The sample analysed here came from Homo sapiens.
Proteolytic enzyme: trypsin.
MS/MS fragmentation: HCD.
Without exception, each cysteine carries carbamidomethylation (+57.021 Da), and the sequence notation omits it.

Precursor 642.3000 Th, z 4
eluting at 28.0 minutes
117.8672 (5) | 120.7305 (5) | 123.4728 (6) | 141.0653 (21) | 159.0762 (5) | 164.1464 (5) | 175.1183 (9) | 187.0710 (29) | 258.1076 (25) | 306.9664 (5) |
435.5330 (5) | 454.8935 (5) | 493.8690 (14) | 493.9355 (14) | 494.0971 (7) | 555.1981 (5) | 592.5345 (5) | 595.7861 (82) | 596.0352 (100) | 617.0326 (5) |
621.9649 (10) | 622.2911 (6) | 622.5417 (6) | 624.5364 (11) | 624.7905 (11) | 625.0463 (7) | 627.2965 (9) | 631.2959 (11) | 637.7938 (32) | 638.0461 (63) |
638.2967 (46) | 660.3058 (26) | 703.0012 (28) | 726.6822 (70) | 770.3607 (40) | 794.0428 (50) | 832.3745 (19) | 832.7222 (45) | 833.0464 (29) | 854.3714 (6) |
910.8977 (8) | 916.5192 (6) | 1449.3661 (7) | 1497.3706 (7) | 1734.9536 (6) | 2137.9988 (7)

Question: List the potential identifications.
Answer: ADAMAKDRSEEERTTEAEKNER
Confidence in the match: 0.99

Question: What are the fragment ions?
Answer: {"159.0762": "a2", "175.1183": "y1", "187.0710": "b2", "258.1076": "b3", "454.8935": "y11³⁺", "595.7861": "y20⁴⁺", "596.0352": "y20⁴⁺+i", "621.9649": "y15³⁺", "624.5364": "y21⁴⁺", "624.7905": "y21⁴⁺+i", "625.0463": "y21⁴⁺+2i", "637.7938": "p-H2O⁴⁺", "638.0461": "p-NH3⁴⁺", "638.2967": "p-NH3⁴⁺+i", "660.3058": "y16³⁺", "703.0012": "y17³⁺", "726.6822": "y18³⁺", "770.3607": "y19³⁺", "794.0428": "y20³⁺", "832.3745": "y21³⁺", "910.8977": "b16²⁺"}